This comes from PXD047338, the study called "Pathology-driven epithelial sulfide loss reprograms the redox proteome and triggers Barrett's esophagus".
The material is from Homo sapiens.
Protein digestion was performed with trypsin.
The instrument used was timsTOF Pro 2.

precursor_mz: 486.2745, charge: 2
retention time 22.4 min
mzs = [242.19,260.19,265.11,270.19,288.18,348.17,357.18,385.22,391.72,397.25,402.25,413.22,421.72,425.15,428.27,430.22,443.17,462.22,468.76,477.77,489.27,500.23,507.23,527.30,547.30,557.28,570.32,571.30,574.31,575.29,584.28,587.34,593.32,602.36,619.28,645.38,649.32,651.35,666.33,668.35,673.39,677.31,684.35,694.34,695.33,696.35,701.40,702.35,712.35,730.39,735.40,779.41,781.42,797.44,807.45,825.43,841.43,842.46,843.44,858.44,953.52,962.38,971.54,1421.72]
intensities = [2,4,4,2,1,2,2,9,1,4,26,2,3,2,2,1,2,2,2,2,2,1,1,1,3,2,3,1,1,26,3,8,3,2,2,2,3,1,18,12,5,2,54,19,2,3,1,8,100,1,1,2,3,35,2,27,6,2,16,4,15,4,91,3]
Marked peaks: 260.19 = y2 +LK, 397.25 = y3 +H, 587.34 = y4 +W[Trp->Kynurenin], 702.35 = y5 +D, 858.44 = y6 +R, 270.19 = b2 +IR, 385.22 = b3 +D, 575.29 = b4 +W[Trp->Kynurenin], 712.35 = b5 +H, 825.43 = b6 +L, 413.22 = b6^2+, 242.19 = y2-H2O, 684.35 = y5-H2O, 841.43 = y6-NH3, 557.28 = b4-H2O, 694.34 = b5-H2O, 695.33 = b5-NH3, 797.44 = a6, 477.77 = precursor-NH3^2+, 971.54 = precursor, 443.17 = int(DW[Trp->Kynurenin]H)
Top candidate: IRDW[Trp->Kynurenin]HLK
Probability correct: 0.90
PTMs: oxidation to kynurenine on W4
Formula: C44H70N14O11
Mass error: -0.4 ppm
Share of listed intensity explained: 71%
Cleavages seen: 6 of 6
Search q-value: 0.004
Species: Homo sapiens
Observed mass: 970.534 Da
Residues the ladder does not order: none